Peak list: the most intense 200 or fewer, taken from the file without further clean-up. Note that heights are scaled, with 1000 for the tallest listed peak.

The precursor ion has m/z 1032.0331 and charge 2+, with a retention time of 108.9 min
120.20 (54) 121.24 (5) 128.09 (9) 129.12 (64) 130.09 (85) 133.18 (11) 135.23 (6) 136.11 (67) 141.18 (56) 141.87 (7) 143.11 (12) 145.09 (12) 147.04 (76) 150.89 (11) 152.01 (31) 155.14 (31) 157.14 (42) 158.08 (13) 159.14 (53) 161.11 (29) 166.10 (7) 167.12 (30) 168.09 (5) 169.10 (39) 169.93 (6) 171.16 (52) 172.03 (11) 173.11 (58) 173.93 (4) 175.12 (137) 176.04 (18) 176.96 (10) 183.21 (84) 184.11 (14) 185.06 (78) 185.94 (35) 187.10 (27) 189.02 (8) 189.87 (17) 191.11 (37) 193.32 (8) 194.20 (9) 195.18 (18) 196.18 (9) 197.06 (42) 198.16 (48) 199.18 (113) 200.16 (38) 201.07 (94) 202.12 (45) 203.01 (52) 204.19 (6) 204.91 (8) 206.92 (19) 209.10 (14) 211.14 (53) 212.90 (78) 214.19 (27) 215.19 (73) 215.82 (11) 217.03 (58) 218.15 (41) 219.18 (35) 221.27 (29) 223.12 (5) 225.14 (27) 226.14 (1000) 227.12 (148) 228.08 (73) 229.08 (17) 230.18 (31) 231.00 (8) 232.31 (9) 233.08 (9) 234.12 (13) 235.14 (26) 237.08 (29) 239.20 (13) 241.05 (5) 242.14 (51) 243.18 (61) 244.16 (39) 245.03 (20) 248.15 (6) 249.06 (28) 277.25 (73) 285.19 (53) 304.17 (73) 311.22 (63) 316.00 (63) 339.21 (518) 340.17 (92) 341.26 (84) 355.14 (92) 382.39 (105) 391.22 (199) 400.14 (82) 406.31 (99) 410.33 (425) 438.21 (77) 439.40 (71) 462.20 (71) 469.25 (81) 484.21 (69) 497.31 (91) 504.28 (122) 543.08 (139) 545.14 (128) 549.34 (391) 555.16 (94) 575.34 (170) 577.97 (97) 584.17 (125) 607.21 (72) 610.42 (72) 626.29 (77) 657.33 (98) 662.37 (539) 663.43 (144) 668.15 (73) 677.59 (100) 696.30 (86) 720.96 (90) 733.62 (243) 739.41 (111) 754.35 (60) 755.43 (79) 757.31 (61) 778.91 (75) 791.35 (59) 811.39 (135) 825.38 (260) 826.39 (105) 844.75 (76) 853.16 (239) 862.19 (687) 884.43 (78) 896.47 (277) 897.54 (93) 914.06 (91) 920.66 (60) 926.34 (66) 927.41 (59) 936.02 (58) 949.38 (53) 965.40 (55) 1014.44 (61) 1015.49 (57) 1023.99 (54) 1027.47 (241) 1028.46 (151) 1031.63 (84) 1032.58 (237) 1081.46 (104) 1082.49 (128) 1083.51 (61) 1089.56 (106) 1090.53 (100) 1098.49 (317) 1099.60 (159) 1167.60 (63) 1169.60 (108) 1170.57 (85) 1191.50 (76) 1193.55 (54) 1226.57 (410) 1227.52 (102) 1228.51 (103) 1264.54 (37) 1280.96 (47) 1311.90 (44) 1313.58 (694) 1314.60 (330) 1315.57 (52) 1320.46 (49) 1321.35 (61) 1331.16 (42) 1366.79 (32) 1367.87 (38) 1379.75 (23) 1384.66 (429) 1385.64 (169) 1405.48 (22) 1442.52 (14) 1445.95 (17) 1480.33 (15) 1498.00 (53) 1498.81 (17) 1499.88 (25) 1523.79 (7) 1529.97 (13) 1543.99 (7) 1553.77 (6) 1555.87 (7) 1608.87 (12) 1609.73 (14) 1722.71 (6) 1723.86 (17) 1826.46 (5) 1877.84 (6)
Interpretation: QVLPQLASGAAMASYALSER
Posterior probability: 0.99
Other possibilities: -
PTMs: none
Molecular formula: C89H147N25O29S
Monoisotopic mass: 2062.0517 Da
Error: -0.0 ppm
Measured neutral mass: 2062.052 Da
Order taken from the database: Q1-V2, Q5-L6, S14-Y15
Explained peaks: 136.11 [immonium Y], 157.14 [y1-H2O+], 175.12 [y1+], 211.14 [b2-NH3+], 228.08 [b2+], 304.17 [y2+], 391.22 [y3+], 410.33 [a4+], 438.21 [b4+], 504.28 [y4+], 549.34 [b5-NH3+], 575.34 [y5+], 657.33 [y13++], 662.37 [b6-NH3+], 663.43 [b6-NH3+ isotope], 825.38 [y7+], 826.39 [y7+ isotope], 862.19 [y17++], 896.47 [y8+], 897.54 [y8+ isotope], 1027.47 [y9+], 1028.46 [y9+ isotope], 1081.46 [y10-NH3+], 1098.49 [y10+], 1099.60 [y10+ isotope], 1167.60 [b12+], 1169.60 [y11+], 1170.57 [y11+ isotope], 1226.57 [y12+], 1227.52 [y12+ isotope], 1313.58 [y13+], 1314.60 [y13+ isotope], 1384.66 [y14+], 1385.64 [y14+ isotope]

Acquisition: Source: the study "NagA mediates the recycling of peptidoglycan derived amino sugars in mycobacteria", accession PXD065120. The sample was taken from Mycolicibacterium smegmatis. The sample: material: whole cells; medium: Middlebrook 7H9; time: mid-exponential phase (OD600 0.8); genotype: nagA deletion mutant. The sample was digested using trypsin. Instrument | Orbitrap Fusion. Low-resolution MS/MS; allow 0.5 m/z on fragment masses.